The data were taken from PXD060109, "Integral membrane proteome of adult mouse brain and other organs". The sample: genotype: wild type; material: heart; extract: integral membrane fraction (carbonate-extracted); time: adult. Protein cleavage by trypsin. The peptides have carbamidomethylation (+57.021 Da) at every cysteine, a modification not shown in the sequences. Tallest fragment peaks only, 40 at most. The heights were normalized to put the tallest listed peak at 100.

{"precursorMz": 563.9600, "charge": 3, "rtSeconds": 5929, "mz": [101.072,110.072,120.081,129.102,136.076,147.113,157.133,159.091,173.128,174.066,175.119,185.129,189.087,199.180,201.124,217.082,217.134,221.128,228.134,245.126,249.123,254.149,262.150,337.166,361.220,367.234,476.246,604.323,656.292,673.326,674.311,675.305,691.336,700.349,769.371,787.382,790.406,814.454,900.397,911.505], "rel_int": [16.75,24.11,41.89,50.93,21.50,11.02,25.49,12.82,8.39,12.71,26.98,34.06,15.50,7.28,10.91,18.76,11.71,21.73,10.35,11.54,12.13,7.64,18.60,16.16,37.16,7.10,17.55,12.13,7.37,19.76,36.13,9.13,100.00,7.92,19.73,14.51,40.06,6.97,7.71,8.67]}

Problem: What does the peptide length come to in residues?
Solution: Its length is 16 residues.

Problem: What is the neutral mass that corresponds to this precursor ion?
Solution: Taking the proton mass 1.00728 off the m/z and then multiplying by 3 gives 1688.858 Da.

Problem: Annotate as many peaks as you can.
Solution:
ion	m/z
imm(Q)	101.072
a2	157.133
internal-LS-CO	173.128
y1	175.119
b2	185.129
internal-SE-CO	189.087
internal-LS	201.124
internal-SE	217.082
internal-VQ	228.134
y2-NH3	245.126
y2	262.150
y6-H2O^2	337.166
y3	361.220
b4-H2O	367.234
y4	476.246
y6-H2O	673.326
y6-NH3	674.311
y6	691.336
b7	700.349
b8-H2O	769.371
b8	787.382
y7	790.406

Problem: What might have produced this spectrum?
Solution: LALSEADSLVQSDVSR 0.99

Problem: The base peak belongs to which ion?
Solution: The signal at m/z 691.336 is annotated y6: the last 6 residues (QSDVSR), charge 1+.